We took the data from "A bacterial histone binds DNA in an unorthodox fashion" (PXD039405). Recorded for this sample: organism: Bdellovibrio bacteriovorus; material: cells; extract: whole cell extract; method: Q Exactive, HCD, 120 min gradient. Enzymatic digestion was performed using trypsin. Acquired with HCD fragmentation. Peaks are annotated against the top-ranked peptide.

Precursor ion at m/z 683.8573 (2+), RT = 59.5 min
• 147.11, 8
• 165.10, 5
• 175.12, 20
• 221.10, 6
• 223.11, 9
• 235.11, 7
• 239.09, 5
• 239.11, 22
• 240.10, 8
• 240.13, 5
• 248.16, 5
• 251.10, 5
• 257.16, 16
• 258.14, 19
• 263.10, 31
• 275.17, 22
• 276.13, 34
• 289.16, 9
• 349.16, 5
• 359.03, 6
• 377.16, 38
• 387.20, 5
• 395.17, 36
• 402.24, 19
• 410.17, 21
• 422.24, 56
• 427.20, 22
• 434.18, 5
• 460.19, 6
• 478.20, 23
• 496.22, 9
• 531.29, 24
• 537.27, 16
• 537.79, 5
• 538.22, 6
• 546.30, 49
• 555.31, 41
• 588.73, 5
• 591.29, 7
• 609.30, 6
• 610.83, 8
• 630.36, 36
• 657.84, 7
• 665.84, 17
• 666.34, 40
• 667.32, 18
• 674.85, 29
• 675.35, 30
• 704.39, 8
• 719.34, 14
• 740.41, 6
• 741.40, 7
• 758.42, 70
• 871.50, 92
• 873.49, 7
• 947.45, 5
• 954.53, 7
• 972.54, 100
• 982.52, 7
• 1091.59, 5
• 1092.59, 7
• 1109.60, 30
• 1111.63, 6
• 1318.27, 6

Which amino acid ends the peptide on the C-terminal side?
It is arginine (R).

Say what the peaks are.
y1 +R 175.12
y2 +N 289.16
y3 +L 402.24
y4 +E 531.29
y5 +V 630.36
y6 +Q 758.42
y7 +L 871.50
y8 +T 972.54
y9 +H 1109.60
y9^2 555.31
b3 +EQH 395.17
b4 +T 496.22
b5 +L 609.30
y6-H2O 740.41
y6-NH3 741.40
y8-H2O 954.53
y9-H2O 1091.59
y9-NH3 1092.59
y9-H2O^2 546.30
b2-H2O 240.10
b3-H2O 377.16
b4-H2O 478.20
b5-H2O 591.29
b6-H2O 719.34
b8-H2O 947.45
precursor-H2O^2 674.85
precursor-NH3^2 675.35
int(HT-H2O) 221.10
int(HT) 239.11

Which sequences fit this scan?
EQHTLQVELNR
Estimated confidence: 99%

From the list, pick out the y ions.
y1, y2, y3, y4, y5, y6, y7, y8 and y9.

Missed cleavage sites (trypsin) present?
Zero missed sites.